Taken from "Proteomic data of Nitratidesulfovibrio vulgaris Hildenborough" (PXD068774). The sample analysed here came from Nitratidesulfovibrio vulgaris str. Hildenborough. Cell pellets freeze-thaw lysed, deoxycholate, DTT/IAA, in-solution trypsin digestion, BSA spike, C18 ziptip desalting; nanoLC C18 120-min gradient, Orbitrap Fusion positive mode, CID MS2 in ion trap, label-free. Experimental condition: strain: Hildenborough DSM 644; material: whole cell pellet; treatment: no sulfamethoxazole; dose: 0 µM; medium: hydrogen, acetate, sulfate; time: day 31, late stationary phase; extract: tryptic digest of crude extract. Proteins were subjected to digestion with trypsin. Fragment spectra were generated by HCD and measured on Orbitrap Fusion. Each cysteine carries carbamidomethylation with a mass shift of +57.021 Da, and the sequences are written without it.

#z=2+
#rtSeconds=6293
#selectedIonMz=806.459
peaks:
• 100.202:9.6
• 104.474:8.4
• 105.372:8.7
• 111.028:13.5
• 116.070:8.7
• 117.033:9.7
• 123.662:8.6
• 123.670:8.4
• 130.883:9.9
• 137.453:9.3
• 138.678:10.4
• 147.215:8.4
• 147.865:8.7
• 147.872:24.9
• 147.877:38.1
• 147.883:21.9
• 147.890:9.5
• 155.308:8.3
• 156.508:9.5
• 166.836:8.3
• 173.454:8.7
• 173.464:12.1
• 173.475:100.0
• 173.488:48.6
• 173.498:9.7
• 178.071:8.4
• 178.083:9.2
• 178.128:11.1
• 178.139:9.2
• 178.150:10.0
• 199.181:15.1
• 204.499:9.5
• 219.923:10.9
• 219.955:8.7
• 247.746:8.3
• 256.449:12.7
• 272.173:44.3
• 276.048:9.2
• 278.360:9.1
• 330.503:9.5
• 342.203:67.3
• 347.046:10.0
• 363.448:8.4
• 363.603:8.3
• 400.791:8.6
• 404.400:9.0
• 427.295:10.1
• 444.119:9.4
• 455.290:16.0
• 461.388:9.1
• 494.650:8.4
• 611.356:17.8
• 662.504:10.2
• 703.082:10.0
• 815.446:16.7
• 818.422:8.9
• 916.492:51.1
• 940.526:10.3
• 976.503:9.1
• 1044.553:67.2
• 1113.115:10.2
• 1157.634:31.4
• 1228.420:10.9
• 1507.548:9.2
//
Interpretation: LLDIIQTGFPIEPR [high]
Calculated monoisotopic mass: 1610.9032 Da
Explained intensity: 33%
Backbone bonds with an ion: 7 of 13
Protein: Siroheme decarboxylase alpha subunit (ahbA, Q72DS5)
Residues: 36-49
Measured neutral mass: 1610.903 Da
Marked peaks: 199.181 -> a2+ | 272.173 -> y2+ | 342.203 -> b3+ | 427.295 -> a4+ | 455.290 -> b4+ | 611.356 -> y5+ | 815.446 -> y7+ | 916.492 -> y8+ | 1044.553 -> y9+ | 1157.634 -> y10+